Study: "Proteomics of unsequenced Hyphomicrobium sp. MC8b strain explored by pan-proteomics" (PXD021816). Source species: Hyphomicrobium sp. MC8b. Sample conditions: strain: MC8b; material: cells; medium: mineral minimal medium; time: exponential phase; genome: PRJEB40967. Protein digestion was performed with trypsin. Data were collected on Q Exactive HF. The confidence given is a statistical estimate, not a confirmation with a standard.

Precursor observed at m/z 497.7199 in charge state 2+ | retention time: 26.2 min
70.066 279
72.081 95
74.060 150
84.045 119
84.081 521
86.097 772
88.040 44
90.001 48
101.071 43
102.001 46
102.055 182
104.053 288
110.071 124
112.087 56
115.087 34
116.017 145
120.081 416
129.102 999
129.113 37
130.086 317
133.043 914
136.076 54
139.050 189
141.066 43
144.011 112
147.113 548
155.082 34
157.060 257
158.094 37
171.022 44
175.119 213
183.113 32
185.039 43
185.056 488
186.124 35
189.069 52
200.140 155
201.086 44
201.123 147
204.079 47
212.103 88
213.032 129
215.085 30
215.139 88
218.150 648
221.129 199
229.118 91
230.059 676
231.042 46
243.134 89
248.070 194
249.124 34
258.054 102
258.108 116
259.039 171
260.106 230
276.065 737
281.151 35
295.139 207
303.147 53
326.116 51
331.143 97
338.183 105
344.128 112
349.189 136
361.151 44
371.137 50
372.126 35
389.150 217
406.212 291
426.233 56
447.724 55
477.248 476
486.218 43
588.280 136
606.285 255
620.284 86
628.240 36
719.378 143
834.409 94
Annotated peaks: [(147.11, "y(1)"), (218.15, "y(2)"), (349.19, "y(3)"), (406.21, "y(4)"), (477.25, "y(5)"), (606.29, "y(6)"), (719.38, "y(7)"), (834.41, "y(8)"), (276.07, "b(2)"), (389.15, "b(3)"), (129.10, "y(1)-H2O"), (130.09, "y(1)-NH3"), (200.14, "y(2)-H2O"), (201.12, "y(2)-NH3"), (588.28, "y(6)-H2O"), (295.14, "y(6)-NH3 2+"), (258.05, "b(2)-H2O"), (371.14, "b(3)-H2O"), (628.24, "b(6)-H2O"), (133.04, "a(1)"), (248.07, "a(2)"), (361.15, "a(3)"), (189.07, "internal-GM"), (201.09, "internal-EA"), (215.14, "internal-LE-CO"), (229.12, "internal-DL"), (243.13, "internal-LE"), (258.11, "internal-EAG"), (260.11, "internal-AGM"), (331.14, "internal-AGMA"), (84.05, "imm E-H2O"), (84.08, "imm K-NH3"), (86.10, "imm L/I"), (88.04, "imm D"), (102.06, "imm E"), (104.05, "imm M")]
Top candidate: C(cam)DLEAGMAK (confidence 99%)
Modified residues: carbamidomethylation on C1
Elemental formula: C39H67N11O15S2
Matched intensity: 65%
Bonds covered: 8 of 8
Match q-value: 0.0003
Order taken from the database: none